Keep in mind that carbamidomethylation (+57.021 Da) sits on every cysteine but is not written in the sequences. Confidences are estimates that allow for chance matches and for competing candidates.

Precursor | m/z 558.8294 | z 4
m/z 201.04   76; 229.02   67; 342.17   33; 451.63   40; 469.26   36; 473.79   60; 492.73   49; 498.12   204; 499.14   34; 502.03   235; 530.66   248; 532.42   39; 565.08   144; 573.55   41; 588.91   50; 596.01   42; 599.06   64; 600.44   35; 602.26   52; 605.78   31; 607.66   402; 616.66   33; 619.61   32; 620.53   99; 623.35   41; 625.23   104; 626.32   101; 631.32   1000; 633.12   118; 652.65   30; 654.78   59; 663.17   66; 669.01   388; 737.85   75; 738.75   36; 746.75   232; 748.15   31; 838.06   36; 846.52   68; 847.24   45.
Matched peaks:
y9++: 605.78
y12++ +PIA: 746.75
y12+++: 498.12
y14++ +TV: 846.52
y15+++ +K: 607.66
y16+++ +A: 631.32
y17+++ +I: 669.01
b2 +DL: 229.02
b3 +I: 342.17
a2: 201.04
y4 or y14+++: 565.08
b6-NH3 or y16-H2O+++: 625.23
Candidate: DLIAKTVPIAGRIYRNLYR (prob. 0.99)
Formula: C102H170N30O26
Monoisotopic mass: 2231.2903 Da
Error: -0.8 ppm
Explained intensity: 60%
Bonds covered: 6 of 18
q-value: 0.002
Protein: Probable citrate synthase, mitochondrial (cit1, Q10306)
Location: 223-241
Taxon: Schizosaccharomyces pombe
Stretches of unproven order: D1-L2, T6-V7, P8-A10, G11-R19

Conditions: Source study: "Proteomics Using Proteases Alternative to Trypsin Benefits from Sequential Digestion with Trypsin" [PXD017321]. Species: Schizosaccharomyces pombe OY26. Spectra were acquired by CID fragmentation; the instrument was LTQ Orbitrap Elite. Fragment tolerance: 0.5 m/z.